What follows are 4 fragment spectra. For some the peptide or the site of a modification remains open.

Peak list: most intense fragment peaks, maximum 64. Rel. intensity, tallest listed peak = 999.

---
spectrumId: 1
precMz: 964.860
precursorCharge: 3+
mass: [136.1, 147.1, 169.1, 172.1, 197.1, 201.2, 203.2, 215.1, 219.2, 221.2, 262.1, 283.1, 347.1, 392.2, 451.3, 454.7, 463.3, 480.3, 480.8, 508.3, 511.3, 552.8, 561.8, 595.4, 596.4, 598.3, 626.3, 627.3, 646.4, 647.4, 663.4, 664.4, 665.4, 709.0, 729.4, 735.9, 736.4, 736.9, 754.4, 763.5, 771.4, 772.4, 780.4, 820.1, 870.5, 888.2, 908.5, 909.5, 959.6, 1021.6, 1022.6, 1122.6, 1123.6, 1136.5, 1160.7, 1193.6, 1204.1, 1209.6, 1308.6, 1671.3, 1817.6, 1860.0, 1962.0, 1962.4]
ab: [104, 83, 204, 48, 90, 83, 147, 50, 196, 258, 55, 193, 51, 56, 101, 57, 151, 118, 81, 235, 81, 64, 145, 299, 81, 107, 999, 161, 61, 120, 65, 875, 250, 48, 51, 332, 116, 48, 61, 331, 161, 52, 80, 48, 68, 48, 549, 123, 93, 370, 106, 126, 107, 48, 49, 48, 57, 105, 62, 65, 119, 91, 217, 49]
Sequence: (itraq8)-SASDNK(itraq8)NK(itraq8)P(ox)S(ph)TRFK(itraq8) (tentative) or (itraq8)-SASDNK(itraq8)NK(itraq8)P(ox)ST(ph)RFK(itraq8) (tentative)
Positional isomers that this scan does not fully resolve.
Peak annotations, assuming the first:
- 392.2: b1
- 451.3: y1
- 463.3: b2
- 598.3: y2
- 647.4: b4-H2O
- 663.4: b7²⁺
- 735.9: y7-H3PO4²⁺
- 736.4: y3-H2O
- 754.4: y3
- 870.5: b8-H2O²⁺
- 1021.6: b11-H3PO4²⁺
- 1193.6: b6-H2O
- 1308.6: b7-NH3

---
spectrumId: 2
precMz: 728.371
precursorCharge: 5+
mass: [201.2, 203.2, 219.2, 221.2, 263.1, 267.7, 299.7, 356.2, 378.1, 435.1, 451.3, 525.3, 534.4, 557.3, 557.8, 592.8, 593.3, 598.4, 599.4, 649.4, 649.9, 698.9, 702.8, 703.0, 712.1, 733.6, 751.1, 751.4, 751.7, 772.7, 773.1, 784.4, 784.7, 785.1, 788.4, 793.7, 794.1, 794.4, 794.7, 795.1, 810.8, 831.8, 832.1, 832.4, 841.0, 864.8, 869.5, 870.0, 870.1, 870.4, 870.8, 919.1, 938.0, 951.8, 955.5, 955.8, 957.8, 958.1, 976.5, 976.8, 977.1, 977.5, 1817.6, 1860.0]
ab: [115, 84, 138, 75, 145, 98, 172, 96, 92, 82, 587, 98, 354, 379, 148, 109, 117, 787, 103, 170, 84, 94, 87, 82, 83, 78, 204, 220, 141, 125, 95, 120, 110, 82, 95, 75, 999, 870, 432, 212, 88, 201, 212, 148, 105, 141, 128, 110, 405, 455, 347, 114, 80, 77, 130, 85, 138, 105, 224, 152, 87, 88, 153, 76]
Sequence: (itraq8)-M(ox)K(itraq8)NN(deam)AIVGNIGHFDNEIDM(ox)DGLM(ox)K(itraq8) (tentative) or (itraq8)-M(ox)K(itraq8)N(deam)NAIVGNIGHFDNEIDM(ox)DGLM(ox)K(itraq8) (doubtful)
Peak annotations, assuming the first:
- 299.7: y2²⁺
- 356.2: y3²⁺
- 451.3: y1
- 557.3: b4²⁺
- 593.3: b5²⁺
- 598.4: y2
- 599.4: y2 13C
- 649.4: b6²⁺
- 698.9: b7²⁺
- 784.4: b9²⁺
- 794.1: b16³⁺
- 832.1: b17³⁺ or b10-H2O²⁺
- 841.0: b10²⁺
- 869.5: b11²⁺
- 870.4: b18³⁺
- 919.1: y22³⁺ or b19³⁺
- 938.0: b12²⁺
- 957.8: b20³⁺
- 976.8: b21³⁺

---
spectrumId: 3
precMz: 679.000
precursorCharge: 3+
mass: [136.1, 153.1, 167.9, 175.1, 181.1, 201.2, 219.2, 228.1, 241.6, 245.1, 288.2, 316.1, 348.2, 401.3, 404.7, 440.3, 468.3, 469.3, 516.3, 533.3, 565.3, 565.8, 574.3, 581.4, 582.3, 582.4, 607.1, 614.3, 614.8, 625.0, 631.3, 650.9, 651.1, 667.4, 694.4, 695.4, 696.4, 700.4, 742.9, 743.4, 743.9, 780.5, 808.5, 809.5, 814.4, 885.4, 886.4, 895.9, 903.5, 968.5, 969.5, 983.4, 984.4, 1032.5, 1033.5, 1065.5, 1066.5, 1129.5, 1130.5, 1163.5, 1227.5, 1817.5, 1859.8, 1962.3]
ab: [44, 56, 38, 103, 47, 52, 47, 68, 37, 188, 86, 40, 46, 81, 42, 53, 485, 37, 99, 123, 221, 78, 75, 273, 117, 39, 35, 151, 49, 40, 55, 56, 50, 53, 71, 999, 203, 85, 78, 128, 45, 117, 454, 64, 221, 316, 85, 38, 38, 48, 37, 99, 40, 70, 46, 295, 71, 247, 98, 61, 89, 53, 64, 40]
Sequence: (itraq8)-LET(ph)PTADDLP(ox)T(ph)LLR (tentative) or (itraq8)-LETPT(ph)ADDLP(ox)T(ph)LLR (tentative)
Positional isomers that this scan does not fully resolve.
Peak annotations, assuming the first:
- 175.1: y1
- 201.2: y3²⁺
- 288.2: y2
- 348.2: y5²⁺
- 401.3: y3
- 404.7: y6²⁺
- 565.8: b8-H3PO4²⁺
- 582.3: y4
- 614.3: b8²⁺
- 695.4: y5
- 696.4: y5 13C
- 700.4: a3
- 808.5: y6
- 1129.5: b8-H3PO4
- 1130.5: b8-H3PO4 13C
- 1227.5: b8

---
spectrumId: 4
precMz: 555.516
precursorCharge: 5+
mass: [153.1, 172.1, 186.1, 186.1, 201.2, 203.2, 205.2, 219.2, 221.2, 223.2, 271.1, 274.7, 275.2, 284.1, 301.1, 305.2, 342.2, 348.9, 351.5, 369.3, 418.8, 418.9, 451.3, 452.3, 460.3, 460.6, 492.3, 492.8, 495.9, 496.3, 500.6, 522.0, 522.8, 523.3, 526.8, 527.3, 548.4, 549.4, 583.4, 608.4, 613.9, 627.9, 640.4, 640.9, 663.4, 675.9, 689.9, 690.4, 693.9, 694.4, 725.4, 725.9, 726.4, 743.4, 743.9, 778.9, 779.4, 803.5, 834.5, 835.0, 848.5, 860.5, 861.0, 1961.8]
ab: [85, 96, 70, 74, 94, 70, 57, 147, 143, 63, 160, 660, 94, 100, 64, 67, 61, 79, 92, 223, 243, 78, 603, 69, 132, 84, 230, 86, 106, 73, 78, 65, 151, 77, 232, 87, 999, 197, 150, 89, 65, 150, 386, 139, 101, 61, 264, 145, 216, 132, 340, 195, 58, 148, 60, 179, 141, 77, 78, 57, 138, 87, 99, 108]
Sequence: (itraq8)-K(itraq8)SMVAVVAVGS(ph)AT(ph)RVPK(itraq8) picked at isotope +1 (confident)
Elemental formula: C95[13C]21H208N31[15N]3O36P2S | Explained intensity: 41%
Peak annotations:
- 274.7: y2²⁺
- 369.3: b1²⁺
- 451.3: y1
- 452.3: y1 13C
- 460.3: y9³⁺
- 492.8: y5²⁺
- 548.4: y2
- 549.4: y2 13C
- 640.4: y8²⁺
- 689.9: y9²⁺
- 725.4: y10²⁺
- 803.5: y4

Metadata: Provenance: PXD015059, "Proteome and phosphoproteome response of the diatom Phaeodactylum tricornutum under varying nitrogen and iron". Sample source (organism): Phaeodactylum tricornutum. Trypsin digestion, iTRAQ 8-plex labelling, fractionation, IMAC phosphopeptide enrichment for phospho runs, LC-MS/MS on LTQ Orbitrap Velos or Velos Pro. Acquisition instrument: LTQ Orbitrap Velos. Fragment masses are of low resolution, good to about 0.5 m/z.